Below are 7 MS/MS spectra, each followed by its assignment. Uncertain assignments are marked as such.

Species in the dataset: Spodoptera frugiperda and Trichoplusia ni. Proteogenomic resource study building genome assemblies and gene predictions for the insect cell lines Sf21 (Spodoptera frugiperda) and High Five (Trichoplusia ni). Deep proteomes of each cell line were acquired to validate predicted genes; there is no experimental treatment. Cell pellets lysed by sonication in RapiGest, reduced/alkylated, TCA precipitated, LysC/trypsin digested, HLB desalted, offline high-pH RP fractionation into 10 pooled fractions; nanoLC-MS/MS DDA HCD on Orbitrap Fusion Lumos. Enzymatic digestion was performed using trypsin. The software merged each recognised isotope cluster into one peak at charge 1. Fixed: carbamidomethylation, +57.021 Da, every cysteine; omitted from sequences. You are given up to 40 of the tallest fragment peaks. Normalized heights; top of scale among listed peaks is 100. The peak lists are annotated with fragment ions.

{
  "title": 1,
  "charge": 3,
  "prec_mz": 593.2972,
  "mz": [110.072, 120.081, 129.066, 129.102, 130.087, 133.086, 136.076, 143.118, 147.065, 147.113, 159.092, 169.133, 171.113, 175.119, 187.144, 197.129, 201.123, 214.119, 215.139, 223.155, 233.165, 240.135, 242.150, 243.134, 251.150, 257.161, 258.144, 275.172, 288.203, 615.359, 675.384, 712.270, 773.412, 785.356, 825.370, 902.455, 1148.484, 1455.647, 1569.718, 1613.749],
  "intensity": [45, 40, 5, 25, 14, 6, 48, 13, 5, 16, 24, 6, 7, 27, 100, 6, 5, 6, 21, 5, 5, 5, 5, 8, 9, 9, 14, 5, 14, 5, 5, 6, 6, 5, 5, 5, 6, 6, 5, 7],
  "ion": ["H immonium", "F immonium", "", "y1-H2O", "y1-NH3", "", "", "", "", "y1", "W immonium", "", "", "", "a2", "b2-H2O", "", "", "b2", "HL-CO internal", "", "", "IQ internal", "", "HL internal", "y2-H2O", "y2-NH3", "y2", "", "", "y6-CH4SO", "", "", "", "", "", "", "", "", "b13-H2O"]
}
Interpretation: TLWCDHLIM(ox)GFIQK
Confidence: tentative

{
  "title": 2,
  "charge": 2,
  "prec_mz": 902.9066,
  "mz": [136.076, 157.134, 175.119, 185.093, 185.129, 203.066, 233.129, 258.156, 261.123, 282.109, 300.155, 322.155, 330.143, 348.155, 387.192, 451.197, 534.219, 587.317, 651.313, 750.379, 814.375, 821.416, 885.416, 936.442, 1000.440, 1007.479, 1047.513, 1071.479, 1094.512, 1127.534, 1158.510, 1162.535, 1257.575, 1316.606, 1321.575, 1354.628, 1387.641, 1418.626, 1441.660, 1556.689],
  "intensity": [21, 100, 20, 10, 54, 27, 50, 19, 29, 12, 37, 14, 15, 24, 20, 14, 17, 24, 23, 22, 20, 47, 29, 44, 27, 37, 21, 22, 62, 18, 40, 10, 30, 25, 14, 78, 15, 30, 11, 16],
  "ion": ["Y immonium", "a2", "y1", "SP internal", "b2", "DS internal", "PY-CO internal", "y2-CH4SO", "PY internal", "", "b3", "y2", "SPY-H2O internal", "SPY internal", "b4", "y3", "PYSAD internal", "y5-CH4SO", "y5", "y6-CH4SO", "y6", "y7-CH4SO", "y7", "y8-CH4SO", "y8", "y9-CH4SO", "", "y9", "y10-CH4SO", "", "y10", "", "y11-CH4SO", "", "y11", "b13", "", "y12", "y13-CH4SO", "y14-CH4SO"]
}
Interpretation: AIDSPYSADAYSIEM(ox)R
Confidence: confident

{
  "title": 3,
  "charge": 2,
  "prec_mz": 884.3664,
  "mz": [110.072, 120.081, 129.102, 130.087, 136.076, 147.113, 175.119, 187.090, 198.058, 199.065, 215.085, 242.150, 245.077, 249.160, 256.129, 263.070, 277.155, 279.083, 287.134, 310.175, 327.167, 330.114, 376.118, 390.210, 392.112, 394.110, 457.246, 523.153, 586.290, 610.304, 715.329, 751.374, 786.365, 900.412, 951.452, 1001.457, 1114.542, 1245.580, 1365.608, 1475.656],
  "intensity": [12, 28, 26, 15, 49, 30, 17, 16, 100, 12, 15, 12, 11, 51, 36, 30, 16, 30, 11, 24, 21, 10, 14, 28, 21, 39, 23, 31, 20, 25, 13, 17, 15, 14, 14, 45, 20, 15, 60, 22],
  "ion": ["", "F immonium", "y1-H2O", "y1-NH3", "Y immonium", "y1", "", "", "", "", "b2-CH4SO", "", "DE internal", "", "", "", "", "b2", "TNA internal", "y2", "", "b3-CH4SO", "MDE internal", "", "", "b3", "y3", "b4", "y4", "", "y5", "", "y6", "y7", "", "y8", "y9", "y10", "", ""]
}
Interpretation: M(ox)MDEMITNAEEFYK
Confidence: leaning
Could also be: MM(ox)DEMITNAEEFYK - doubtful

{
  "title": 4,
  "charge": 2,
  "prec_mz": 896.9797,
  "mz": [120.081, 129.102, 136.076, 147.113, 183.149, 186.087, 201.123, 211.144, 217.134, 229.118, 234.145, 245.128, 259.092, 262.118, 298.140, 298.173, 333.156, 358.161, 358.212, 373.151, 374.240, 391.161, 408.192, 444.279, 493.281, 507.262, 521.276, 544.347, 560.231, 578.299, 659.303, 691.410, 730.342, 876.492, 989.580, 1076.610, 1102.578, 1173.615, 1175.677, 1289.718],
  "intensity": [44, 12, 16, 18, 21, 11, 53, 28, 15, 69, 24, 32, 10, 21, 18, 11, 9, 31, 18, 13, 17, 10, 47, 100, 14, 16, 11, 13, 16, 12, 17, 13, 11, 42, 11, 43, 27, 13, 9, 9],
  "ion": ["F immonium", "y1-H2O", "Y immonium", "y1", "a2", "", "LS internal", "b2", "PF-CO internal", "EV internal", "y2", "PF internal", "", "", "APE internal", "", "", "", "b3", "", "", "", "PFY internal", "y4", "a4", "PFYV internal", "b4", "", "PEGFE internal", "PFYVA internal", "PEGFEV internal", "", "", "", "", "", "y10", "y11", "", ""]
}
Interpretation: LPFYVAPEGFEVPLSK
Confidence: confident

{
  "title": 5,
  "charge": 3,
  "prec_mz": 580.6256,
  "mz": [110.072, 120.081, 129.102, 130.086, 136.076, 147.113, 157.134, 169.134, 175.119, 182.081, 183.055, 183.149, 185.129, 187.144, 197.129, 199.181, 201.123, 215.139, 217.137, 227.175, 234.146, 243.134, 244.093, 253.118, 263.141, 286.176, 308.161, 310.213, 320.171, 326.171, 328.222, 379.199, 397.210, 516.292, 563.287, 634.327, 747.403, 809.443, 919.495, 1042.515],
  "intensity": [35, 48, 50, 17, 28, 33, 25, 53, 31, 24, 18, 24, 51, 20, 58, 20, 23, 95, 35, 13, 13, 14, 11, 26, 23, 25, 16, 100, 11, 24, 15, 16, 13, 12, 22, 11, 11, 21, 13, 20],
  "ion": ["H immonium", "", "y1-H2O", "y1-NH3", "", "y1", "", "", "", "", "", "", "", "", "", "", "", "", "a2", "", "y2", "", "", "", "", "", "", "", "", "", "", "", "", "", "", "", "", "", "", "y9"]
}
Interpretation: LMQDPLSQVDHIESK
Confidence: tentative

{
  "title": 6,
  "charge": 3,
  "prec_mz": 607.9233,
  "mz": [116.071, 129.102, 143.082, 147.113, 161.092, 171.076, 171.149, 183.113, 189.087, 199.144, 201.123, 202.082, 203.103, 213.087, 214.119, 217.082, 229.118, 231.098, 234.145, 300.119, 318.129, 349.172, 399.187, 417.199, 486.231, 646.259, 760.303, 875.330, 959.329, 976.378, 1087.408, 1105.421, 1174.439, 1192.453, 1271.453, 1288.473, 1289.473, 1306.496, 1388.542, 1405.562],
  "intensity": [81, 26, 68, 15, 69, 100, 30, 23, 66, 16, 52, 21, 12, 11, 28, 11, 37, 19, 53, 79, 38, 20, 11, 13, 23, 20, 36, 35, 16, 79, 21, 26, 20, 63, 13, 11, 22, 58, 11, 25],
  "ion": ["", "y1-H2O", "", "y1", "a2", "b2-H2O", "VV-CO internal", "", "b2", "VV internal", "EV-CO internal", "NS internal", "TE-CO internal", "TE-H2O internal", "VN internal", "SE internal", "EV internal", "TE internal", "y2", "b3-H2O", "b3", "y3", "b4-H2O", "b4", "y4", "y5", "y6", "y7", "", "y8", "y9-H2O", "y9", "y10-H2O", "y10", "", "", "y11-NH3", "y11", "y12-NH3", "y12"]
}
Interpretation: STEVVNSETDNCHDSK
Confidence: confident

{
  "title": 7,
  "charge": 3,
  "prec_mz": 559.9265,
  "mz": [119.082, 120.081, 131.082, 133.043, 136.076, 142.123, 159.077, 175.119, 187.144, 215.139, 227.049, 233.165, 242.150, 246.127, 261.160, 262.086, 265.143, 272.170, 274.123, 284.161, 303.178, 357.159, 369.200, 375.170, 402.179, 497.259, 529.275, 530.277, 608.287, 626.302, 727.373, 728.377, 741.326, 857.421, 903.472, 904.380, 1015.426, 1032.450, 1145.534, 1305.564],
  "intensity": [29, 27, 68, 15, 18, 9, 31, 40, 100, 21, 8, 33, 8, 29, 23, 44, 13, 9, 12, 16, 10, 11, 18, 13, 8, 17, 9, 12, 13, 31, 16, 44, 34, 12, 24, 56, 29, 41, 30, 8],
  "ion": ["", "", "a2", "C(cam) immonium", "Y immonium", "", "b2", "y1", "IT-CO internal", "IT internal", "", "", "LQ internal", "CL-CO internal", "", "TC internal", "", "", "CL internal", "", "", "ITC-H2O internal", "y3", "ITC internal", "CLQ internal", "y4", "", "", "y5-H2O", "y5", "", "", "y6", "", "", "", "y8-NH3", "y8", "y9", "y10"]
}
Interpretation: SAITCLQYDEQGHR
Confidence: confident